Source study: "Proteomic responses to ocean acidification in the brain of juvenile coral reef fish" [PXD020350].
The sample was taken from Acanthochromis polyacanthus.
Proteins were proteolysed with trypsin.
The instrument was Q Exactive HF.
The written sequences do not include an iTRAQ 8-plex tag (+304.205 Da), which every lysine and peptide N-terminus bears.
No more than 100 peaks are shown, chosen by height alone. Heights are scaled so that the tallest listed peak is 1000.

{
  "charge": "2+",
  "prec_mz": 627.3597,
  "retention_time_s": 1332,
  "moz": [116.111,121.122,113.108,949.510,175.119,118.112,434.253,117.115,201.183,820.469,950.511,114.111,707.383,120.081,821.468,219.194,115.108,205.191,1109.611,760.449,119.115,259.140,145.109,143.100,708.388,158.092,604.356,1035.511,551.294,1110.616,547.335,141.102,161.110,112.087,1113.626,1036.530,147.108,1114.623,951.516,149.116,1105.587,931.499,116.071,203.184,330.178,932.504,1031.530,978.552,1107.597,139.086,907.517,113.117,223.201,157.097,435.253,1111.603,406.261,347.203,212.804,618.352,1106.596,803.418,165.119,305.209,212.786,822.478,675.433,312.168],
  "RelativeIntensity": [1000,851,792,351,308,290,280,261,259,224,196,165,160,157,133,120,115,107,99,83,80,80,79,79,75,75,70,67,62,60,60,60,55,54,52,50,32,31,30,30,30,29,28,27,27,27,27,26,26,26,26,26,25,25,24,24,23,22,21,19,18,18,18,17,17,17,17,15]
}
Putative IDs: {"ELGVGFATR": "99%"}
Modified residues: only the fixed ones; Elemental formula: C49[13C]7H92N15[15N]O16; Theoretical neutral mass: 1252.7082 Da; Precursor error: -2.7 ppm; Matched intensity: 70%; Cleavages seen: 8 of 8; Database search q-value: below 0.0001; Organism: Acanthochromis polyacanthus; Neutral mass: 1252.705 Da; Stretches of unproven order: none
Ions assigned: 112.087: immonium R-17, 113.108: reporter ion, 113.117: reporter ion, 114.111: reporter ion, 115.108: reporter ion, 116.111: reporter ion, 117.115: reporter ion, 118.112: reporter ion, 119.115: reporter ion, 121.122: reporter ion, 157.097: internal-GV, 158.092: y1-17, 175.119: y1, 259.140: y2-17, 330.178: y3-17, 347.203: y3, 406.261: a1, 434.253: b1, 435.253: b1 isotope, 547.335: b2, 551.294: y5, 604.356: b3, 618.352: precursor-18^2, 707.383: y7, 708.388: y7 isotope, 760.449: b5, 820.469: y8, 821.468: y8 isotope, 822.478: y8 2nd isotope, 907.517: b6, 978.552: b7